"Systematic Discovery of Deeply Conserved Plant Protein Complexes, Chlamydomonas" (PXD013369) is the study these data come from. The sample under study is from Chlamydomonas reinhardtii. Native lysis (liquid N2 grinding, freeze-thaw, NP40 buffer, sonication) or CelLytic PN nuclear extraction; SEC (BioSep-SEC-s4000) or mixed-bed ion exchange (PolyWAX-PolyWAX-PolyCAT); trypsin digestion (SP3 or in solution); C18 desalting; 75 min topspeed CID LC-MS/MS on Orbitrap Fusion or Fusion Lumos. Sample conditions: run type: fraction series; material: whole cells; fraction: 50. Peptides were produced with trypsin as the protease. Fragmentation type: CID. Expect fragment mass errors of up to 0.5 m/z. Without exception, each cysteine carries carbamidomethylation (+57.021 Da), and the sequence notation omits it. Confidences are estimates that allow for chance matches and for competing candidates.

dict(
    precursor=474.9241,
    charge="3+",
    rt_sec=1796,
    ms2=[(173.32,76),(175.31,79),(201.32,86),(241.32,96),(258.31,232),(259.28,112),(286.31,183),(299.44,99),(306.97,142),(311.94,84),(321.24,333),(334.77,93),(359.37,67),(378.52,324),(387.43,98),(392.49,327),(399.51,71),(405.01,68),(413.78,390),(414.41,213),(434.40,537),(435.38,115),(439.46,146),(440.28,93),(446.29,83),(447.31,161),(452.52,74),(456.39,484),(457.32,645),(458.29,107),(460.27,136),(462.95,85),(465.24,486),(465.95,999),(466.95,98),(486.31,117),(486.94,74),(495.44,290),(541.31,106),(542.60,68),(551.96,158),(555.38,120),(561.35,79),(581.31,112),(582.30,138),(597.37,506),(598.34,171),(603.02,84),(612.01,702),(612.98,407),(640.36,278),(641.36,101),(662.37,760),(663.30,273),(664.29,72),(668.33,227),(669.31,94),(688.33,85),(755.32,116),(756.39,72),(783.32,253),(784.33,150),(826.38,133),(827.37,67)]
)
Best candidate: TVRPSVDAYLSSK (prob. 99%)
Calculated monoisotopic mass: 1421.7514 Da; Mass error: -0.7 ppm; Taxon: Chlamydomonas reinhardtii; Precursor neutral mass: 1421.750 Da; Order not fixed by the main ion series: T1-V2, R3-S5, S11-K13
Ions assigned:
321.24: y(3)
434.40: y(4)
597.37: y(5)
668.33: y(6)
334.77: y(6)++
783.32: y(7)
392.49: y(7)++
612.01: y(11)++
541.31: b(5)
640.36: b(6)
755.32: b(7)
378.52: b(7)++
826.38: b(8)
413.78: b(8)++
495.44: b(9)++
551.96: b(10)++
486.31: b(9)-H2O++
435.38: y(4) isotope
598.34: y(5) isotope
641.36: b(6) isotope
669.31: y(6) isotope
756.39: b(7) isotope
784.33: y(7) isotope
827.37: b(8) isotope